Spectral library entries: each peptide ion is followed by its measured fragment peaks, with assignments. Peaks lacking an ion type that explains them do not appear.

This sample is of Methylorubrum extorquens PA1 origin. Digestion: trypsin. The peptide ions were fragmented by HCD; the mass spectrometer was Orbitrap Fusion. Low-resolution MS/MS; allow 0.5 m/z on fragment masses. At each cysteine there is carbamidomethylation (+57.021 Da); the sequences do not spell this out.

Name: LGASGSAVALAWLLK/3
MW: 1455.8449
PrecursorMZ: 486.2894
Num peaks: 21
147.06 66 y1
159.01 40 imm(W)
171.12 36 b2
242.16 26 b3
260.15 29 y2
311.22 27 b4-18
322.14 15 b8^2+
373.20 46 y3
374.32 11 y3 M+1
414.32 29 b10^2+
455.24 13 b6-18
544.33 38 b7
559.38 60 y4
560.47 19 y4 M+1
630.36 79 y5
643.42 23 b8
714.49 18 b9
743.58 81 y6
744.56 34 y6 M+1
814.55 100 y7
815.64 35 y7 M+1
P(correct): 99%

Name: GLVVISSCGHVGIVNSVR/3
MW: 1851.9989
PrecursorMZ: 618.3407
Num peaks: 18
143.19 23 a2
171.20 36 b2
175.06 24 y1
185.16 31 b4^2+
270.21 38 b3
490.99 31 y9^2+
574.29 32 y5
599.38 29 y11^2+ or y17^3+
612.56 39 precursor-18^3+
628.36 13 a7
642.64 33 y12^2+
686.43 78 y13^2+
687.43 29 y6
743.03 100 y14^2+
792.65 66 y15^2+
842.17 35 y16^2+
843.60 16 y8
1037.73 15 y10
P(correct): 99%